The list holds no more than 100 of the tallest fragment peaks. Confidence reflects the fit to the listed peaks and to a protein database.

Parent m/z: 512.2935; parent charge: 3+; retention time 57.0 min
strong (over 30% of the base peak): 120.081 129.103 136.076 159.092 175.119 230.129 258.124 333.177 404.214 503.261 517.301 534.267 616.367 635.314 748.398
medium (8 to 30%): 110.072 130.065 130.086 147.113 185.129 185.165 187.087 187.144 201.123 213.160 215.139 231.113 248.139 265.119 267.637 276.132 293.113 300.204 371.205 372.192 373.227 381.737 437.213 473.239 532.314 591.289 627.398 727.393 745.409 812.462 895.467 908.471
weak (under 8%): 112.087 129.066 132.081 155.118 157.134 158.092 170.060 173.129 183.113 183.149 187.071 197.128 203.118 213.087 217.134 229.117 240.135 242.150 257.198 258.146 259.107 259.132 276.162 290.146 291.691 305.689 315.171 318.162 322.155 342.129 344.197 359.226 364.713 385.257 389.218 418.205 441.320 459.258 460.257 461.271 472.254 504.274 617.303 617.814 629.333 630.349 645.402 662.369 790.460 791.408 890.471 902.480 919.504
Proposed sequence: KKIAWYEVLAGEK
Confidence in the match: 0.99
Modified residues: none; Calculated mass: 1533.8555 Da; Explained intensity: 41%; Cleavages seen: 9 of 12; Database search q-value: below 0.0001; Protein: Isocitrate dehydrogenase [NADP] (icd, Q1D6J3); Residues: 57-69; Taxon: Myxococcus xanthus; Residues whose order the peaks leave open: I3-A4, G11-E12
Labelled peaks: 147.113 [y1] | 333.177 [y3] | 404.214 [y4] | 517.301 [y5] | 616.367 [y6] | 745.409 [y7] | 908.471 [y8] | 257.198 [b2] | 129.103 [b2++] | 441.320 [b4] | 627.398 [b5] | 790.460 [b6] | 919.504 [b7] | 460.257 [b7++] | 130.086 [y1-NH3] | 258.146 [y2-H2O] | 259.132 [y2-NH3] | 315.171 [y3-H2O] | 727.393 [y7-H2O] | 890.471 [y8-H2O] | 305.689 [b5-NH3++] | 902.480 [b7-NH3] | 242.150 [internal LAG] | 371.205 [internal IAW] | 534.267 [internal IAWY] | 136.076 [immonium Y] | 159.092 [immonium W]

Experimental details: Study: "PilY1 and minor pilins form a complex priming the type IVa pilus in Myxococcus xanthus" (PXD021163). The material is from Myxococcus xanthus DK 1622. Sample conditions: strain: DK1622 derivative. Digestion of the proteins employed trypsin. Acquisition was done on Q Exactive.